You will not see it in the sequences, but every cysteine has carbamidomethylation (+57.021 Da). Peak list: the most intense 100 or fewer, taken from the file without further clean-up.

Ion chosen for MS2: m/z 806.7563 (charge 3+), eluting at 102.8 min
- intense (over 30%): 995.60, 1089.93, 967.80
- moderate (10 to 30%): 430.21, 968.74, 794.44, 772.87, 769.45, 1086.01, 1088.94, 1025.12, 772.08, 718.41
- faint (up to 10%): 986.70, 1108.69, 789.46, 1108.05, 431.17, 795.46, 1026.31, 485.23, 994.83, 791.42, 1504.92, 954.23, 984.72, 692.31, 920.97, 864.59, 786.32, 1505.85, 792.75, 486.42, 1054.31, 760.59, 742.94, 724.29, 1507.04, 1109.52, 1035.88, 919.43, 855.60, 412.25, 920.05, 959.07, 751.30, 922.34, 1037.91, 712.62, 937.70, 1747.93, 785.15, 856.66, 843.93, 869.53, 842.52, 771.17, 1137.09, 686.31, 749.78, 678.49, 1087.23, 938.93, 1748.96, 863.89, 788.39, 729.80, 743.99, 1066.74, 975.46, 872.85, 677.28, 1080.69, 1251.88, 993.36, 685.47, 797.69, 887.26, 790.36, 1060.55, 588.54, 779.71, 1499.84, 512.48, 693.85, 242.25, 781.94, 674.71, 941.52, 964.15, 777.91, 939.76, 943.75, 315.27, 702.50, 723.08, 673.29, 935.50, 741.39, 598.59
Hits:
1. LKGADPEETILNAFKVFDPEGK - 0.99
Modified residues: none
Elemental formula: C110H172N26O35
Error: -0.3 ppm
Explained intensity: 25%
Cleavages seen: 12 of 21
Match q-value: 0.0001
From protein: Myosin regulatory light chain 2, ventricular/cardiac muscle isoform (Myl2, P51667)
Observed mass: 2417.247 Da
Order not fixed by the main ion series: P6-T9, I10-F14, P19-E20, G21-K22
Peak assignments:
ion	m/z
b2	242.25
y4	430.21
y4 M+1	431.17
b5	485.23
y6	692.31
y21(3+)	769.45
y7	791.42
y8	919.43
b17(2+)	937.70
b9	941.52
y17(2+)	967.80
y18(2+)	1025.12
y19(2+)	1060.55
y20(2+)	1088.94
b20(2+)	1108.05
b14	1499.84

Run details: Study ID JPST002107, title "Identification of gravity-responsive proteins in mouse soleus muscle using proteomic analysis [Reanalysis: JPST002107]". Sample organism: Mus musculus. The proteins underwent trypsin digestion. Instrument: LTQ Orbitrap Elite; fragmentation: CID. Expect fragment mass errors of up to 0.5 m/z.